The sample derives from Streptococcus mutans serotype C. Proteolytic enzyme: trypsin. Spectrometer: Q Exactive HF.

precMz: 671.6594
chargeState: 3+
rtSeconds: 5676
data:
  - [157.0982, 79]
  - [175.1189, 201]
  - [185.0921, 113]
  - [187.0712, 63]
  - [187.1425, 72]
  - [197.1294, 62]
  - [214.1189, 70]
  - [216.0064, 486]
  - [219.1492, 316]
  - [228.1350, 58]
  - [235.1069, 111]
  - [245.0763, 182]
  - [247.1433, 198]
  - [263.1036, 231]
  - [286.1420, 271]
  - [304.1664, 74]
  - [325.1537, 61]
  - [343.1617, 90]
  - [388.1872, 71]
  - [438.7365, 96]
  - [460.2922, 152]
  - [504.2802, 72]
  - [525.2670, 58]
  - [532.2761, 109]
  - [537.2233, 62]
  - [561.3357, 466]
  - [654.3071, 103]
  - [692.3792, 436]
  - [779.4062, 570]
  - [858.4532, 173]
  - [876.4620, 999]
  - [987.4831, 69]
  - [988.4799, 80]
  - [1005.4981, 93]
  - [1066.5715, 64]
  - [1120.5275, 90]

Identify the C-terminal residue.
It is arginine (R).

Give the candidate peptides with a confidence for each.
  FVGEVVDFDEPSMTATIR (prob. 0.99)

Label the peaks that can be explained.
157.0982 [int VG]; 175.1189 [y1]; 185.0921 [int PS]; 187.0712 [int GE]; 219.1492 [a2]; 235.1069 [int DF-CO]; 245.0763 [int DE]; 247.1433 [b2]; 263.1036 [int DF]; 286.1420 [int VGE]; 304.1664 [b3]; 438.7365 [y8++]; 460.2922 [y4]; 504.2802 [a5]; 532.2761 [b5]; 561.3357 [y5]; 692.3792 [y6]; 779.4062 [y7]; 858.4532 [y8-H2O]; 876.4620 [y8]; 987.4831 [y9-H2O]; 988.4799 [y9-NH3]; 1005.4981 [y9]; 1120.5275 [y10]